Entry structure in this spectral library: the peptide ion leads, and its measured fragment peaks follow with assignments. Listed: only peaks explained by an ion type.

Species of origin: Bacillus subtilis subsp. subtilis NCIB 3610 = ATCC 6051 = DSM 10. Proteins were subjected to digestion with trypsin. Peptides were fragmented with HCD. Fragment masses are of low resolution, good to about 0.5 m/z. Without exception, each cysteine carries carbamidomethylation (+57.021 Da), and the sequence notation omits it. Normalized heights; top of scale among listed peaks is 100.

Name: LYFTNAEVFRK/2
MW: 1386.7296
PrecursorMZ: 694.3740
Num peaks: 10
249.20 100 a2
277.10 52 b2
450.25 13 y3
549.19 13 y4
678.23 25 y5
679.33 14 y5 13C
749.22 13 y6
863.27 22 y7
964.36 19 y8
1111.50 19 y9
ID confidence: almost certain

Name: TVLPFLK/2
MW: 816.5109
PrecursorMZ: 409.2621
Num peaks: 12
201.11 37 b2
242.14 4 y2-H2O
252.62 9 y4++
260.21 23 y2
296.10 7 b3-H2O
314.16 3 b3
407.22 12 y3
504.17 65 y4
505.20 8 y4 13C
617.39 100 y5
618.45 10 y5 13C
716.47 6 y6
ID confidence: almost certain

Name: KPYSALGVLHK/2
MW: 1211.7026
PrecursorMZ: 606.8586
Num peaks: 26
209.05 23 b2-NH3
226.17 50 b2
266.12 49 y2-H2O
284.19 90 y2
371.17 33 b3-H2O
389.18 18 b3
397.18 31 y3
533.73 22 b10++ or y10-H2O++
542.88 75 y10++
547.39 18 b5
553.26 38 y5
598.10 100 precursor-H2O++
660.24 21 b6
666.37 27 y6
737.37 18 y7
816.43 36 b8
824.41 67 y8
825.41 16 y8 13C
911.46 14 b9-H2O
929.43 58 b9
930.49 24 b9 13C
987.52 65 y9
988.56 24 y9 13C
1066.47 21 b10
1084.57 93 y10
1085.68 41 y10 13C
ID confidence: almost certain

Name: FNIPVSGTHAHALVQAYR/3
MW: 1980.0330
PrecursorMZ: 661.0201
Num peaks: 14
234.07 7 a2
262.07 65 b2
375.07 6 b3
537.24 9 y4
583.37 6 y10++
636.22 5 y5
706.22 25 y13++
749.29 6 y6
755.90 12 y14++
804.38 100 y15++
820.54 10 y7
860.54 5 y16++
957.41 10 y8
1028.52 6 y9
ID confidence: almost certain

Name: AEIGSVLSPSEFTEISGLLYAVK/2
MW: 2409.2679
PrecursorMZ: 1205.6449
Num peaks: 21
201.16 43 b2
246.14 29 y2
314.14 53 b3
317.21 29 y3
371.14 57 b4
440.23 73 b5-H2O
458.10 47 b5
480.31 53 y4
529.24 27 a6
539.17 93 b6-H2O
540.14 37 b6-H2O 13C
557.48 100 b6
593.19 34 y5
652.27 27 b7-H2O
670.25 48 b7
739.28 27 b8-H2O
757.43 36 b8
763.43 27 y7
850.43 62 y8
851.31 39 y8 13C
963.57 34 y9
ID confidence: almost certain

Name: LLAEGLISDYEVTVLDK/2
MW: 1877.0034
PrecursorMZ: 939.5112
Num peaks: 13
227.15 74 b2
245.05 20 y2-NH3
262.16 20 y2
298.19 31 b3
375.23 32 y3
474.28 19 y4
484.16 39 b5
575.23 41 y5
597.32 35 b6
674.38 18 y6
966.51 19 y8
1168.55 100 y10
1169.67 32 y10 13C
ID confidence: almost certain